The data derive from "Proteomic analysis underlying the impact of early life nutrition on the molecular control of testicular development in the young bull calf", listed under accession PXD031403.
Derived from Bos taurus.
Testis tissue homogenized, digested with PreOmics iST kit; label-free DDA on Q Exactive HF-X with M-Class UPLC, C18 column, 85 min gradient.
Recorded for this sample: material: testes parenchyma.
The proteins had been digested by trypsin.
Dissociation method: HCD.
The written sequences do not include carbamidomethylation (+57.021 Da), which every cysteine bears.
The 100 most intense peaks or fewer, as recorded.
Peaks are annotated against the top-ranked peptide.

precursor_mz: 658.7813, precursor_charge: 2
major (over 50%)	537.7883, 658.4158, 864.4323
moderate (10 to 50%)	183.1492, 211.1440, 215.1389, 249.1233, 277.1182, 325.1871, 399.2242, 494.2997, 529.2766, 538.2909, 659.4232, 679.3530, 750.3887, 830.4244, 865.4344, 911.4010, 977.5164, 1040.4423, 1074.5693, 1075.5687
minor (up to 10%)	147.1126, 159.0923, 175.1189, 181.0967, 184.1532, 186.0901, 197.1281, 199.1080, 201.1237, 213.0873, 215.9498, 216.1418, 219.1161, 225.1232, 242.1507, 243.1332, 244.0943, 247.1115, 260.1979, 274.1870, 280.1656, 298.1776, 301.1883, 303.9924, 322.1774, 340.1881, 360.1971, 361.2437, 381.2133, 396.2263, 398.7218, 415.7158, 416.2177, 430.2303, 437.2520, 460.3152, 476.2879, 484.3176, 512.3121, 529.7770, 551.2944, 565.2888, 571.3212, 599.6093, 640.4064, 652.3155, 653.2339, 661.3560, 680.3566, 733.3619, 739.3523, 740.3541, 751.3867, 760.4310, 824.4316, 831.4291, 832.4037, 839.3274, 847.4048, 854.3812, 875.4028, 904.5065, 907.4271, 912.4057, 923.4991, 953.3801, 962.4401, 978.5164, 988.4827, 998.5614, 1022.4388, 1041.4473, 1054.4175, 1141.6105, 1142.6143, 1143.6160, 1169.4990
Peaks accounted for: 175.1189 y1 +R, 565.2888 y4 +GFW, 652.3155 y5 +S, 739.3523 y6 +S, 854.3812 y7 +D, 911.4010 y8 +G, 1040.4423 y9 +E, 277.1182 b2 +FE, 1022.4388 y9-H2O, 249.1233 a2, 159.0923 Imm-W, 740.3541 y6 isotope, 912.4057 y8 isotope, 1041.4473 y9 isotope
Likeliest peptide: FEEGDSSGFWR
Match probability: 90%
Modifications: none
Molecular formula: C59H77N15O20
Monoisotopic mass: 1315.5469 Da
Precursor mass error: +0.8 ppm
Observed mass: 1315.548 Da
Residues whose order the peaks leave open: F1-E2, G8-W10
Looks chimeric with: ELPINAQNYVR [z=2] - 243.1332 b2, 274.1870 y2, 340.1881 b3, 437.2520 y3, 551.2944 y4, 679.3530 y5, 750.3887 y6, 864.4323 y7, 977.5164 y8, 1074.5693 y9